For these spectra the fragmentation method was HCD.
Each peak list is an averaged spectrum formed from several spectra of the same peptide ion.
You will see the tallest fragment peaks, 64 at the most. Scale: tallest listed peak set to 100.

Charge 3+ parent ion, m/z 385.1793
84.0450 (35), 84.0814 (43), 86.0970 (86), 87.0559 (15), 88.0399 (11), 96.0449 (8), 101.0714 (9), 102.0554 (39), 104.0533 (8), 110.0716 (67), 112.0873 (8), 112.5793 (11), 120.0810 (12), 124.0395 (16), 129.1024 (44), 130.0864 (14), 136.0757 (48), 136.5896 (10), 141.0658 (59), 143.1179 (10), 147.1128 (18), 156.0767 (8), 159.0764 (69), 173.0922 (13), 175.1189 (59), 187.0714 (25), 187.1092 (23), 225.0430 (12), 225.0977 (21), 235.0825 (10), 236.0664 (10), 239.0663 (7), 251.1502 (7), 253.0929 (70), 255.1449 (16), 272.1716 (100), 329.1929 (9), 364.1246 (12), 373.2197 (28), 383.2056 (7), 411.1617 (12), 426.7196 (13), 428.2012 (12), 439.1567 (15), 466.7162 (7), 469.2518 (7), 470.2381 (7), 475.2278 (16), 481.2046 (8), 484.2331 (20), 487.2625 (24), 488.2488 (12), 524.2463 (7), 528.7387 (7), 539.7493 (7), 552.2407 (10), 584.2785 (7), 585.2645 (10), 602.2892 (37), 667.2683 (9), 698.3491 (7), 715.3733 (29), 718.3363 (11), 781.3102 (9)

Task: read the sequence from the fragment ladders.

Precursor: m/z 385.1793; charge: 3+; neutral mass: 1152.516 Da.

Stepping through the y ions from the C-terminus, beginning from water plus a proton (19.018):
y1 175.1189: +156.1011 = R
y2 272.1716: +97.0527 = P
y3 373.2197: +101.0481 = T
y4 487.2625: +114.0428 = N
y5 602.2892: +115.0267 = tentatively D
y6 715.3733: +113.0841 = L/I
MH+ - last y ion: 438.15 = an unassigned stretch

b series, read from the N-terminus, beginning at a proton (1.007):
b 187.0714: +186.0641 = perhaps W, or A + D, or E + G (order unknown)
b 439.1567: +252.0853 = perhaps D + H (order unknown)
b 552.2407: +113.0840 = L/I
b 667.2683: +115.0276 = tentatively D
b 781.3102: +114.0419 = N
Final b -> MH+ less water: 354.20 = an unassigned stretch

These steps get as far as <gap 186.0641><gap 252.0853>L<gap 115.0276>NTPR, leaving the gaps open. L stands for leucine or isoleucine, which have the same mass.

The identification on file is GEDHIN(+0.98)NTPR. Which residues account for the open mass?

186.0641: GE, 186.064 by calculation
252.0853: DH, 252.086 by calculation
115.0276: N(+0.98), 115.027 by calculation
Calculated mass 1152.516 Da; observed 1152.516 Da.

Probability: 90%
Close rivals: GEDHINN(+0.98)TPR 10%
What each peak is (first sequence): {"175.1189": "y1", "272.1716": "y2", "136.5896": "y2 2+", "373.2197": "y3", "487.2625": "y4", "602.2892": "y5", "715.3733": "y6", "426.7196": "y7 2+", "484.2331": "y8 2+", "187.0714": "b2", "439.1567": "b4", "552.2407": "b5", "667.2683": "b6", "781.3102": "b7", "255.1449": "y2-NH3", "469.2518": "y4-H2O", "470.2381": "y4-NH3", "584.2785": "y5-H2O", "585.2645": "y5-NH3", "698.3491": "y6-NH3", "475.2278": "y8-H2O 2+", "539.7493": "y9-H2O 2+", "481.2046": "b9-H2O 2+", "159.0764": "a2", "411.1617": "a4", "524.2463": "a5", "225.0977": "int. DH-CO", "251.1502": "int. HI", "253.0929": "int. DH", "84.0450": "imm. E-H2O", "86.0970": "imm. L/I", "87.0559": "imm. N", "88.0399": "imm. D", "102.0554": "imm. E", "110.0716": "imm. H", "112.0873": "imm. R-NH3"}